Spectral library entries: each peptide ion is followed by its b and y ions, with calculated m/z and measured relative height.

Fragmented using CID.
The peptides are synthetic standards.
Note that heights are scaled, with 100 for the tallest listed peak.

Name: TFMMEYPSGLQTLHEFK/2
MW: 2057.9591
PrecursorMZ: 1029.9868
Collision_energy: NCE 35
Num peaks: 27
380.1638 3 b3
423.2238 1 y3
511.2043 1 b4
560.2827 7 y4
628.8353 3 y11(2+)
640.2469 3 b5
673.3668 3 y5
710.3670 9 y12(2+)
774.4145 8 y6
803.3102 8 b6
840.4085 9 y14(2+)
902.4730 6 y7
905.9288 15 y15(2+)
979.4630 2 y16(2+)
1015.5571 2 y8
1072.5786 5 y9
1157.5006 2 b10
1159.6106 6 y10
1256.6633 100 y11
1285.5592 2 b11
1386.6068 1 b12
1419.7267 28 y12
1499.6909 4 b13
1548.7693 8 y13
1636.7498 4 b14
1679.8098 3 y14
1765.7924 4 b15

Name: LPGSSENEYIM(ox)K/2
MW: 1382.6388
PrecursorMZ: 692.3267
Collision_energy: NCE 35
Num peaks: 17
294.1482 5 y2
355.1976 2 b4
407.2323 3 y3
570.2956 8 y4
571.2722 3 b6
635.7846 100 y11(2+)
699.3382 1 y5
813.3811 6 y6
814.3577 8 b8
942.4237 4 y7
977.4211 7 b9
1029.4557 7 y8
1090.5051 8 b10
1116.4878 4 y9
1173.5093 15 y10
1237.5405 3 b11
1270.5620 2 y11

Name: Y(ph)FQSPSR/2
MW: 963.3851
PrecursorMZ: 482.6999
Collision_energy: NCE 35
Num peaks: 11
175.1190 3 y1
262.1510 2 y2
359.2037 39 y3
391.1053 46 b2
446.2358 100 y4
519.1639 28 b3
574.2944 33 y5
606.1960 29 b4
703.2487 1 b5
721.3628 2 y6
790.2808 3 b6

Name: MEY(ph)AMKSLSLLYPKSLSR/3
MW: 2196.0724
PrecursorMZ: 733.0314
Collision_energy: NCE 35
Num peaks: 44
261.0904 3 b2
262.1510 2 y2
295.6847 3 y5(2+)
344.2110 18 y6(2+)
375.2350 3 y3
417.6499 4 b6(2+)
425.7427 16 y7(2+)
461.1660 2 b7(2+)
462.2671 12 y4
482.2847 4 y8(2+)
504.1200 13 b3
517.7079 3 b8(2+)
538.8268 5 y9(2+)
561.2240 3 b9(2+)
575.1571 11 b4
582.3428 11 y10(2+)
590.3621 19 y5
617.7660 11 b10(2+)
638.8848 10 y11(2+)
674.3080 8 b11(2+)
682.4008 28 y12(2+)
687.4148 100 y6
706.1976 31 b5
746.4483 14 y13(2+)
755.8397 3 b12(2+)
804.3661 2 b13(2+)
811.9686 17 y14(2+)
834.2926 7 b6
847.4871 20 y15(2+)
850.4781 35 y7
868.4136 3 b14(2+)
921.3246 6 b7
963.5622 18 y8
969.0020 15 y16(2+)
1011.9876 3 b17(2+)
1033.5232 11 y17(2+)
1034.4087 5 b8
1076.6462 3 y9
1121.4407 3 b9
1163.6783 3 y10
1234.5248 5 b10
1347.6088 5 b11
1363.7944 1 y12
1510.6721 5 b12

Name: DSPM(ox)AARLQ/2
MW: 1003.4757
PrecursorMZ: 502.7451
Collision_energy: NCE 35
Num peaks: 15
147.0764 1 y1
260.1605 6 y2
401.7156 100 y7(2+)
416.2616 11 y3
429.7105 3 b8(2+)
445.2317 3 y8(2+)
447.1544 2 b4
487.2987 7 y4
518.1915 3 b5
558.3358 6 y5
589.2286 6 b6
705.3712 2 y6
745.3298 8 b7
802.4240 2 y7
858.4138 6 b8